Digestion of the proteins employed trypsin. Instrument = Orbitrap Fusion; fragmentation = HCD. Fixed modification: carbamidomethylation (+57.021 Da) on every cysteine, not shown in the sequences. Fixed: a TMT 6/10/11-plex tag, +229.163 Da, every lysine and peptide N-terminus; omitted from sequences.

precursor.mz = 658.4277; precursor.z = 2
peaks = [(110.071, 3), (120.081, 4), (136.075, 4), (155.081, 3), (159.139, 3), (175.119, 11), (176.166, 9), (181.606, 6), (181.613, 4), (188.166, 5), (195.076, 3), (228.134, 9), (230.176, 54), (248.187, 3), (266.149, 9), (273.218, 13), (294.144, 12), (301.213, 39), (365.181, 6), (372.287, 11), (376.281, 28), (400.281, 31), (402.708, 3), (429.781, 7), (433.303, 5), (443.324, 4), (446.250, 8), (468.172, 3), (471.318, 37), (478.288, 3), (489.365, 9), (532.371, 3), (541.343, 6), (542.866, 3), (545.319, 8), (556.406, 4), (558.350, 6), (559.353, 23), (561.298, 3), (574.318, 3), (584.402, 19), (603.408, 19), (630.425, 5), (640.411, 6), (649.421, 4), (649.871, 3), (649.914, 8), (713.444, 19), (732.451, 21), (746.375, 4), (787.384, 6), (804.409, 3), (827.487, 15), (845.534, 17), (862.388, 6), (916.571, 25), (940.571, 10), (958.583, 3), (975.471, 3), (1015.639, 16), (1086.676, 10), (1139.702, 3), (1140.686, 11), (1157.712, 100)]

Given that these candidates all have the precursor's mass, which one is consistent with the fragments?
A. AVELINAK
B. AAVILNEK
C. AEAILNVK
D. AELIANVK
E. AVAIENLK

E; AVAIENLK.

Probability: 99%
Assignments: y1 = 376.281; y2 = 489.365; y3 = 603.408; y4 = 732.451; y5 = 845.534; y6 = 916.571; y7 = 1015.639; b1 = 301.213; b2 = 400.281; b3 = 471.318; b4 = 584.402; b5 = 713.444; b6 = 827.487; b7 = 940.571; a1 = 273.218; a2 = 372.287; a3 = 443.324; a4 = 556.406; prec-H2O++ = 649.421; prec-NH3++ = 649.914; NL internal = 228.134